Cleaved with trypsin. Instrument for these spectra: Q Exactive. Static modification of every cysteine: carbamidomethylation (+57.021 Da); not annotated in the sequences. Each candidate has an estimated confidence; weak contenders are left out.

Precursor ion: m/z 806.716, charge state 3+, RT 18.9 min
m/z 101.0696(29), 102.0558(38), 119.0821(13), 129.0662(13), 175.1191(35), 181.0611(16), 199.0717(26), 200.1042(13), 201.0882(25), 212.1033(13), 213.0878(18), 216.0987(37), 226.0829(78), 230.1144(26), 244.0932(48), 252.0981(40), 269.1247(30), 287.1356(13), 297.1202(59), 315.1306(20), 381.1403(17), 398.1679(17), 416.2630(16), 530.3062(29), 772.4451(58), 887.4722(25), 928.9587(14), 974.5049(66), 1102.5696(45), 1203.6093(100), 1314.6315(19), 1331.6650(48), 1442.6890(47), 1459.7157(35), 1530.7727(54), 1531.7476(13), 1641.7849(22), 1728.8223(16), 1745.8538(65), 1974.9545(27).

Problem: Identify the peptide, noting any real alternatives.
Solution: ENAETQSQAQQTQSDNKNQIR
Chance of being right: 99%

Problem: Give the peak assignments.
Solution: 101.0696 = immonium Q; 102.0558 = a1; 175.1191 = y1; 200.1042 = int(QA); 201.0882 = int(AE); 212.1033 = int(TQ-18); 216.0987 = a2; 226.0829 = b2-18; 230.1144 = int(TQ); 244.0932 = b2; 287.1356 = a3; 297.1202 = b3-18; 315.1306 = b3; 416.2630 = y3; 530.3062 = y4; 772.4451 = y6; 887.4722 = y7; 974.5049 = y8; 1102.5696 = y9; 1203.6093 = y10; 1314.6315 = y11-17; 1331.6650 = y11; 1442.6890 = y12-17; 1459.7157 = y12; 1530.7727 = y13; 1641.7849 = y14-17; 1728.8223 = y15-17; 1745.8538 = y15; 1974.9545 = y17